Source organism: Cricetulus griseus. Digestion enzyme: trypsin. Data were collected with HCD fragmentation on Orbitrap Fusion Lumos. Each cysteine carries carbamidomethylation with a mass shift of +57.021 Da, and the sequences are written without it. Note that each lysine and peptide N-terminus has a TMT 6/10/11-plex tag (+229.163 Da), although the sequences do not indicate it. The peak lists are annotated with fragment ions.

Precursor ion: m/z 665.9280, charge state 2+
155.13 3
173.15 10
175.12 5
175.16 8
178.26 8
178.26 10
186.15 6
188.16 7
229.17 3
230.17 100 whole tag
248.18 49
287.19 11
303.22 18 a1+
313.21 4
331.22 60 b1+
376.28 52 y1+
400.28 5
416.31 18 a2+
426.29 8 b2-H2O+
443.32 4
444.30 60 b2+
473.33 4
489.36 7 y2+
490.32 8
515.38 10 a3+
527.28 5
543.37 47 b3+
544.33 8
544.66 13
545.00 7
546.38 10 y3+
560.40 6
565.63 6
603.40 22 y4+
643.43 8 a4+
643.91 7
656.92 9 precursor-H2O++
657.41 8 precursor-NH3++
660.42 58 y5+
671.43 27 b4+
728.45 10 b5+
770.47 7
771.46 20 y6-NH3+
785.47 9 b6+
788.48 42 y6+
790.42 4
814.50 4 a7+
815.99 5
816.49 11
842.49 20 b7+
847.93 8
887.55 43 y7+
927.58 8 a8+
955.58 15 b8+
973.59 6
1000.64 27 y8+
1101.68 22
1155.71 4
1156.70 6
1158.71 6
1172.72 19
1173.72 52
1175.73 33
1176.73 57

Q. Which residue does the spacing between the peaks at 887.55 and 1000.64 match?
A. Gap of 113.09 observed, consistent with residue mass 113.08 for leucine or isoleucine (L/I).

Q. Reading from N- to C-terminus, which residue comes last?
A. K, that is, lysine.

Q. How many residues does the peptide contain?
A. Length: 9 residues.

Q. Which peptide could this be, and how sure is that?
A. TIVQGGGIK
Estimated probability: 0.99
Alternative assignments: nothing close

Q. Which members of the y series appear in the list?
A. y1, y2, y3, y4, y5, y6, y7 and y8.

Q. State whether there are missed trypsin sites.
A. Missed cleavages: none.